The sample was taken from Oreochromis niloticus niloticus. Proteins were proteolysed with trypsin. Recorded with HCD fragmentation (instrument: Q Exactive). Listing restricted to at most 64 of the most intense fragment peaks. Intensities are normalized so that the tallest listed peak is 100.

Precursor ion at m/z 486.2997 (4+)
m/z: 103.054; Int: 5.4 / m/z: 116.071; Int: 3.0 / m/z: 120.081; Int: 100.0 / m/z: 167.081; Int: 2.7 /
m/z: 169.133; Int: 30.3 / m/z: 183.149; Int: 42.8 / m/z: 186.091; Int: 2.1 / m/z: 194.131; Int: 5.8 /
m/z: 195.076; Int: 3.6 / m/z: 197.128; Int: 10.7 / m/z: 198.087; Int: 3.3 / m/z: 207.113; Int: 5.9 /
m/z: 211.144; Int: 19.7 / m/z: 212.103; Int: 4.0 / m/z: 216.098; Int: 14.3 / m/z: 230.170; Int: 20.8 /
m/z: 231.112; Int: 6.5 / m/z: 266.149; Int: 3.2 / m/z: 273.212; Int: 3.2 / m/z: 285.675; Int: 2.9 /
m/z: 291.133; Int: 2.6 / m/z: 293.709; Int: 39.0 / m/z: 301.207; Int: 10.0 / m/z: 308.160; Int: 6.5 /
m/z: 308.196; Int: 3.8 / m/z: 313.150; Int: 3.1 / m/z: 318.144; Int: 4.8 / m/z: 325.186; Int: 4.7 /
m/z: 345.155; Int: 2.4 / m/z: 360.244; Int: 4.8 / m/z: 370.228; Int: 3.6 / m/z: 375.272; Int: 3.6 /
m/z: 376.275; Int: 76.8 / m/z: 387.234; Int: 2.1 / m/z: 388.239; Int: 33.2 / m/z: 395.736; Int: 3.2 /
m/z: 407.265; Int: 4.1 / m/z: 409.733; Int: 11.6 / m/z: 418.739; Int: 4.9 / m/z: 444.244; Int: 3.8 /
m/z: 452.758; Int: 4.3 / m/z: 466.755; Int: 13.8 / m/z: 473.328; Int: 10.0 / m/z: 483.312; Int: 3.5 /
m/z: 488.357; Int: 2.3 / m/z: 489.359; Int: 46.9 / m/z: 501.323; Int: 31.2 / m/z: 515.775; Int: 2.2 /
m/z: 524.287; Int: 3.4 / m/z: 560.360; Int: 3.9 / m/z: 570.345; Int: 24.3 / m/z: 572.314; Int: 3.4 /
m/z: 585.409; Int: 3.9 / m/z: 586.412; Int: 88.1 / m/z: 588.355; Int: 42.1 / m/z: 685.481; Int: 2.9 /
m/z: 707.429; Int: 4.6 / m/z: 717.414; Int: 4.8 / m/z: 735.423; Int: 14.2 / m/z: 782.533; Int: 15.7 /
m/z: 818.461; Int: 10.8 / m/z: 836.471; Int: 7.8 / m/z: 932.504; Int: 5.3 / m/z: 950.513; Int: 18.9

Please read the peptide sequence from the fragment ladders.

The neutral mass of the precursor (m/z 486.2997, 4+) is 1941.170 Da.

For the y series, read from the C-terminus and start from water plus a proton (19.018):
y1 376.275: +357.257 = K(+229.16)
y2 489.359: +113.084 = L/I
y3 586.412: +97.053 = P
y4 685.481: +99.069 = V
y5 782.533: +97.052 = P
Difference between MH+ and the last y ion: 1159.64 = an unassigned stretch

From the N-terminus, the b series, with one proton (1.007) as its origin:
b1 301.207: +300.200 = A with the terminal +229.16
b2 388.239: +87.032 = S
b3 501.323: +113.084 = L/I
b4 588.355: +87.032 = S
b5 735.423: +147.068 = F
b6 836.471: +101.048 = T
b7 950.513: +114.042 = N

The complement of y 782.533 lies 210.14 from b 950.513: perhaps L/I + P (order unknown)

Reading, N- to C-terminus: (tmt)-ASLSFTN[gap 210.14]PVPLK(tmt) (unresolved stretches are given as masses). Leu and Ile weigh the same, so both are written L.

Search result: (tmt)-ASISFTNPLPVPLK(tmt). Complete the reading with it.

210.14 Da is PL, whose residues add up to 210.137.
Calculated mass 1941.170 Da; observed 1941.170 Da.

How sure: 99%
Explained peaks:
120.081 → Imm-F
586.412 → y3
376.275 → y1
489.359 → y2
183.149 → internal-PL-CO
588.355 → b4
293.709 → y3(2+)
388.239 → b2
501.323 → b3
169.133 → internal-PV-CO
570.345 → b4-H2O
230.170 → whole tag
211.144 → internal-PL
950.513 → b7
782.533 → y5
216.098 → internal-TN
735.423 → b5
818.461 → b6-H2O
197.128 → internal-PV
301.207 → b1
473.328 → a3
836.471 → b6
932.504 → b7-H2O
360.244 → a2
717.414 → b5-H2O
325.186 → internal-NPL
707.429 → a5
407.265 → internal-PLPV
212.103 → internal-NP
560.360 → a4
308.196 → internal-PLP
370.228 → b2-H2O
483.312 → b3-H2O
198.087 → internal-TN-H2O
273.212 → a1
313.150 → internal-TNP
685.481 → y4